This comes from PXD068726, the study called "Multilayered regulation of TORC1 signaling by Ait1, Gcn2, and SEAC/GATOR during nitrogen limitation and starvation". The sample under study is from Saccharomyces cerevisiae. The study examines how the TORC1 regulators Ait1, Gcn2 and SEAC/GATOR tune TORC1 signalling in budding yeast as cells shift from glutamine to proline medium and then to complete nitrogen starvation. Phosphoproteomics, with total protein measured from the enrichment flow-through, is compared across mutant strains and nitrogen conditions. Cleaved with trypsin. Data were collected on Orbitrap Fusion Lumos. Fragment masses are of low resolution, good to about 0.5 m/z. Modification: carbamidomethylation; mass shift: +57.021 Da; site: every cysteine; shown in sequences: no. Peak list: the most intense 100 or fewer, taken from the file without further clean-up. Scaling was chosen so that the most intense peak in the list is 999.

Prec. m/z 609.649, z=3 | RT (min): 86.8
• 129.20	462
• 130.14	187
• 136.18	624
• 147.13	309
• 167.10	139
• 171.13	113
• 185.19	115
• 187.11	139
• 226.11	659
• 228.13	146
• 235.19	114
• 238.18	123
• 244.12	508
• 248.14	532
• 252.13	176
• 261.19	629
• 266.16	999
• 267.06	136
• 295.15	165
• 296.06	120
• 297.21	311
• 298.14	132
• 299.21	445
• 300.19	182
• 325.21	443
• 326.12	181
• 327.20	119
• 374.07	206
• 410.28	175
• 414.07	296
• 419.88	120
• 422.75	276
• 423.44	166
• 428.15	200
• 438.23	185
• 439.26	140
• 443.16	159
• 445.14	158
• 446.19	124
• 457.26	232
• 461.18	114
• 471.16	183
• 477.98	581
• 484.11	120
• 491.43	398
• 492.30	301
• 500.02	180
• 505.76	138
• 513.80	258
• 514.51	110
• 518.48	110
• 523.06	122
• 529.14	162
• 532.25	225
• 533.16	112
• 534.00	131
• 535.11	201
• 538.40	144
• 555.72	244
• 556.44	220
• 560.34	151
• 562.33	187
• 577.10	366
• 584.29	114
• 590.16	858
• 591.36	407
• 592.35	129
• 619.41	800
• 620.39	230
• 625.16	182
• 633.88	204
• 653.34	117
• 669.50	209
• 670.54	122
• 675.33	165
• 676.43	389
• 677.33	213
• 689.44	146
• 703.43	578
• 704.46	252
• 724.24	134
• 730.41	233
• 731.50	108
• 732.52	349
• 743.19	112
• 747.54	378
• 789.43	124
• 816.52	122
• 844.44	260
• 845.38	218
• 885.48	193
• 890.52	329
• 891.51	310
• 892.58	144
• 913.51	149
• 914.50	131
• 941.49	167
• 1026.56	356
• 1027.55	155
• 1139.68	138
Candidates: {"GAHPGAVLLS(ph)PQSSAINK": "99%"}
Modified residues: phosphorylation on S10 | Calculated mass: 1825.9088 Da | Explained intensity: 28% | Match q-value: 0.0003 | Source protein: RNA-binding protein VTS1 (VTS1, Q08831) | Residues: 21-38 | Species: Saccharomyces cerevisiae | Residues the ladder does not order: G1-A2, P4-L8, S14-I16
Interpreted peaks: [(129.20, "b2"), (147.13, "y1"), (238.18, "a3"), (248.14, "b3-H2O"), (261.19, "y2"), (266.16, "b3"), (532.25, "y5"), (577.10, "p-H3PO4³⁺"), (619.41, "y6"), (620.39, "y6 isotope"), (703.43, "b8"), (730.41, "y7-NH3"), (731.50, "y7-NH3 isotope"), (747.54, "y7"), (816.52, "b9"), (844.44, "y8"), (885.48, "y17²⁺ or b10-H3PO4"), (913.51, "y9-H3PO4"), (1139.68, "y11-H3PO4")]